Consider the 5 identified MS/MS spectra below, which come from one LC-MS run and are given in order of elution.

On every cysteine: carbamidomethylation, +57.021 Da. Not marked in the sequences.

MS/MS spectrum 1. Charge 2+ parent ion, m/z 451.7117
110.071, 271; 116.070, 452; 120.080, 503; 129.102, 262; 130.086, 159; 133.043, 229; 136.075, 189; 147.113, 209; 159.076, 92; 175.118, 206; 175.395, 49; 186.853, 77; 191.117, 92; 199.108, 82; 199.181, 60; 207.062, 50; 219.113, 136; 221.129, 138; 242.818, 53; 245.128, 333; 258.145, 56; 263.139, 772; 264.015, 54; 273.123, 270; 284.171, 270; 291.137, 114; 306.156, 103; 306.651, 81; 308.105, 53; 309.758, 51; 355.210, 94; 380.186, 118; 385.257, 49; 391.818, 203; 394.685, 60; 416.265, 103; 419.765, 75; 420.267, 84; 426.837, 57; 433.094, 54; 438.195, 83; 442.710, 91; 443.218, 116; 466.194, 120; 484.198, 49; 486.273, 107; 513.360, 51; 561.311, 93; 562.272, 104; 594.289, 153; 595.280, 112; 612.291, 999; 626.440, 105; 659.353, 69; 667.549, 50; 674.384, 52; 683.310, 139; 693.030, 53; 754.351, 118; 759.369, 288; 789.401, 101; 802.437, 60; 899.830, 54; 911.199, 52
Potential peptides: {"[Acetyl]-TFCPAHK": 0.95}
Calculated monoisotopic mass: 901.4116 Da
Explained intensity: 56%
Source protein: Fatty acid synthase (FASN, P49327)
Location: 1879-1885
Annotation: 110.071: imm(H), 116.070: a1, 120.080: imm(F), 129.102: y1-18, 130.086: y1-17, 133.043: imm(C(cam)), 147.113: y1, 263.139: a2, 273.123: b2-18, 284.171: y2, 291.137: b2, 306.156: internal PAH, 306.651: y5^2, 308.105: internal FC, 355.210: y3, 380.186: y6^2, 442.710: parent-18^2, 612.291: y5, 759.369: y6

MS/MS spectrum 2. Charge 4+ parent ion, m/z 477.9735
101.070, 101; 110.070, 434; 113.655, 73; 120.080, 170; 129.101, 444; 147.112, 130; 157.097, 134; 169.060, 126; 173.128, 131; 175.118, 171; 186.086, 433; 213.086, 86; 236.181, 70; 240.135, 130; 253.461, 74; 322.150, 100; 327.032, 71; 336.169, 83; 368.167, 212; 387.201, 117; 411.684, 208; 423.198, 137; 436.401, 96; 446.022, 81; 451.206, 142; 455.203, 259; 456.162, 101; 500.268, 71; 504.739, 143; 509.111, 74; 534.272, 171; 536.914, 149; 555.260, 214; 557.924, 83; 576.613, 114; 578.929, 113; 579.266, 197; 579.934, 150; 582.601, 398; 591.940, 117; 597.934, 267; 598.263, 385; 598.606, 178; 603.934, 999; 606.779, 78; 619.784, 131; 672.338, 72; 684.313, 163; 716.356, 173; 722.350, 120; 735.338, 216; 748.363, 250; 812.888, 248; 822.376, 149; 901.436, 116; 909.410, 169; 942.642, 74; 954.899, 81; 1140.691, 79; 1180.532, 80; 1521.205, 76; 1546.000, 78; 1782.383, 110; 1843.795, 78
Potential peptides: {"VGQEKEETVSSHFEM[Oxidation]R": 0.99}
Calculated monoisotopic mass: 1907.8683 Da
Explained intensity: 49%
Source protein: Golgin subfamily A member 4 (GOLGA4, Q13439)
Location: 1755-1770
Annotation: 101.070: imm(Q), 110.070: imm(H), 120.080: imm(F), 129.101: a2, 157.097: b2, 175.118: y1, 322.150: y2, 336.169: b6^2, 368.167: y5^2, 387.201: y3-64, 411.684: y6^2, 423.198: y7-64^2, 455.203: y7^2, 504.739: y8^2, 534.272: y4-64, 555.260: y9^2, 578.929: b15^3, 579.266: b11-17^2, 598.263: y4, 603.934: y15^3, 619.784: y10^2, 735.338: y5, 901.436: b8

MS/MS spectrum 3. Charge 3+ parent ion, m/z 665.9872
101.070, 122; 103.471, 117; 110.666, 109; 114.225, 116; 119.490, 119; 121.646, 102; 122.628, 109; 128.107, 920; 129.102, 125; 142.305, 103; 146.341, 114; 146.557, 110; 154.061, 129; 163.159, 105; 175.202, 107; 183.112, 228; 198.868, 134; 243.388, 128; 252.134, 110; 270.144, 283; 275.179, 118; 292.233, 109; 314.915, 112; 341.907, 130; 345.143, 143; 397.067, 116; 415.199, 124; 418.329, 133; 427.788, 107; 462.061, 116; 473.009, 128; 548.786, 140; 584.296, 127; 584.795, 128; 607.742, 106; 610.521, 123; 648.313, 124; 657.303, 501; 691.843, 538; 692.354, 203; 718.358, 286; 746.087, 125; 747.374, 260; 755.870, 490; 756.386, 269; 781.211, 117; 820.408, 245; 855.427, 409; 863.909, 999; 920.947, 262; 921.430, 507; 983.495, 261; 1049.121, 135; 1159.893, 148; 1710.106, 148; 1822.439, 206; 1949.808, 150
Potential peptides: {"[Acetyl]-LNSEQSQALQHQQETGR": 0.99}
Calculated monoisotopic mass: 1994.9406 Da
Explained intensity: 41%
Source protein: Envoplakin (EVPL, Q92817)
Location: 69-85
Annotation: 101.070: imm(Q), 128.107: a1, 252.134: b2-18, 270.144: b2, 345.143: internal SEQ, 548.786: y9^2, 584.296: y10^2, 584.795: y10^2 13C, 691.843: y12^2, 718.358: y6, 755.870: y13^2, 820.408: y14^2, 863.909: y15^2, 920.947: y16^2

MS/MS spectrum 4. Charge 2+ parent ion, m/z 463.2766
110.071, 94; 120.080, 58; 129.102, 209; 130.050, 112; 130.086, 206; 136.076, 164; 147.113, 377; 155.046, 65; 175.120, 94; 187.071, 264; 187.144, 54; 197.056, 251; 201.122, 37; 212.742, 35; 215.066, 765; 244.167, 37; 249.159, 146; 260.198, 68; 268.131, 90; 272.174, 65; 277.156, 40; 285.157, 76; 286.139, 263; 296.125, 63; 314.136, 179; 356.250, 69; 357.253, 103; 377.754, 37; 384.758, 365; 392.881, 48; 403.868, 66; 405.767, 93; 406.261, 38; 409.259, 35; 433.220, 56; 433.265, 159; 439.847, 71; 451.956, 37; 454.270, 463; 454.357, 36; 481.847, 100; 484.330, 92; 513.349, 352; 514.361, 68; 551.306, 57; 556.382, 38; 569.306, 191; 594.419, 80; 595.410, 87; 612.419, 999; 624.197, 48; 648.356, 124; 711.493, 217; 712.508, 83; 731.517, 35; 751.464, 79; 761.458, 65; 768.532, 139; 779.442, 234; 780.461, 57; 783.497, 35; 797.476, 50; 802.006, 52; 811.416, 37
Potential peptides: {"[Acetyl]-DGVVRPLK": 0.99}
Calculated monoisotopic mass: 924.5393 Da
Explained intensity: 68%
Source protein: Fatty acid synthase (FASN, P49327)
Location: 1820-1827
Annotation: 129.102: y1-18, 130.050: a1, 130.086: y1-17, 147.113: y1, 187.071: a2, 197.056: b2-18, 215.066: b2, 260.198: y2, 285.157: b5^2, 286.139: a3, 296.125: b3-18, 314.136: b3, 356.250: y6^2, 357.253: y3, 384.758: y7^2, 454.270: parent-18^2, 513.349: y4, 569.306: b5, 612.419: y5, 648.356: b6-18, 711.493: y6, 779.442: b7

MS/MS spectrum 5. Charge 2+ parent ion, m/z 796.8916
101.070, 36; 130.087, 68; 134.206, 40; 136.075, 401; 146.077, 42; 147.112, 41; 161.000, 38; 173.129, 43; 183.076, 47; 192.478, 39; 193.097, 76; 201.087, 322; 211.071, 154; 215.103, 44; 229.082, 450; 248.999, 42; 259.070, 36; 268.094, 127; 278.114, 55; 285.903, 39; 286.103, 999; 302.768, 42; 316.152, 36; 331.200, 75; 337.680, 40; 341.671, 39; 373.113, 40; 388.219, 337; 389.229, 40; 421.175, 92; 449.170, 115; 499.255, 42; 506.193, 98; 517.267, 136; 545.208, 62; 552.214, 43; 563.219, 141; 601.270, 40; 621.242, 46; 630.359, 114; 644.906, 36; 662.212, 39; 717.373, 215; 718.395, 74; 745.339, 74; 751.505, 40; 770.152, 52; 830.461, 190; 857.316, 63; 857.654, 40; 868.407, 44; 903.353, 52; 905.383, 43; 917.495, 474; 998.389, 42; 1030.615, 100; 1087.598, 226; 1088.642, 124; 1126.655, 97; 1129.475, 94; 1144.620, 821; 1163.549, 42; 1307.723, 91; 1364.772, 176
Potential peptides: {"[Acetyl]-DAGYGGLSLSIEGPSK": 0.99}
Calculated monoisotopic mass: 1591.7730 Da
Explained intensity: 71%
Source protein: Filamin-A (FLNA, P21333)
Location: 2074-2089
Annotation: 130.087: y1-17, 136.075: imm(Y), 147.112: y1, 201.087: a2, 211.071: b2-18, 229.082: b2, 268.094: b3-18, 278.114: internal GYG, 286.103: b3, 331.200: y3, 388.219: y4, 421.175: a4, 449.170: b4, 499.255: y5-18, 506.193: b5, 517.267: y5, 545.208: b6-18, 563.219: b6, 717.373: y7, 830.461: y8, 917.495: y9, 1087.598: y11, 1144.620: y12

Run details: Species: Homo sapiens. Enzyme: trypsin. Fragmentation = HCD.